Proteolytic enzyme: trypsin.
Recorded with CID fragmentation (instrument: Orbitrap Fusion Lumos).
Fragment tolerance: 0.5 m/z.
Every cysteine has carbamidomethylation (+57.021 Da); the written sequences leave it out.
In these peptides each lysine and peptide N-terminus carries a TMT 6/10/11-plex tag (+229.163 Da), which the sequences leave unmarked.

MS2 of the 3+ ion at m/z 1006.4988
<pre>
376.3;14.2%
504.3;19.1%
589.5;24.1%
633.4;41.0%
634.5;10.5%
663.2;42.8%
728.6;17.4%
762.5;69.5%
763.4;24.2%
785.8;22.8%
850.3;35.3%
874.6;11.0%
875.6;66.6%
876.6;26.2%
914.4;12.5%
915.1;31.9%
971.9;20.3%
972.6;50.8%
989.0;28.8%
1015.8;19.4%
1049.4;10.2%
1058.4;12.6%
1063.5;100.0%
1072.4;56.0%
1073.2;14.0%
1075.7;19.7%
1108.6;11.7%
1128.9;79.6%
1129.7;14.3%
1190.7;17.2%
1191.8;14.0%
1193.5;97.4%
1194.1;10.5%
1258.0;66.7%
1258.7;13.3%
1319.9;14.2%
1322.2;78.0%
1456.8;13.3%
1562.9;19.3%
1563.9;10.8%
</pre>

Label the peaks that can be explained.
- y(1)+, 376.3
- y(2)+, 504.3
- b(9)-H2O++, 589.5
- y(3)+, 633.4
- y(3)+ iso1, 634.5
- b(11)++, 728.6
- y(4)+, 762.5
- y(4)+ iso1, 763.4
- b(12)++, 785.8
- b(13)++, 850.3
- b(6)+, 874.6
- y(5)+, 875.6
- y(5)+ iso1, 876.6
- b(14)++, 914.4
- b(15)++, 971.9
- b(16)++, 1015.8
- b(17)++ or y(16)++, 1072.4
- y(7)+, 1075.7
- b(8)+, 1108.6
- b(18)++, 1128.9
- y(8)+, 1190.7
- y(8)+ iso1, 1191.8
- b(19)++, 1193.5
- b(20)++, 1258.0
- y(9)+, 1319.9
- y(11)+, 1562.9
- y(11)+ iso1, 1563.9

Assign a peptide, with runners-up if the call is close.
GTHFSDSFSFINEEDSLLEEQK (99%)

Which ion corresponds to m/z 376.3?
What appears at m/z 376.3 is y(1)+, namely the last residue (K), charge 1+.

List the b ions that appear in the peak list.
b6, b8, b11, b12, b13, b14, b15, b16, b18, b19 and b20.

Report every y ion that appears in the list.
y1, y2, y3, y4, y5, y7, y8, y9 and y11.

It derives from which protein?
Centrosomal P4.1-associated protein (CPAP, Q9HC77), residues 58 to 79.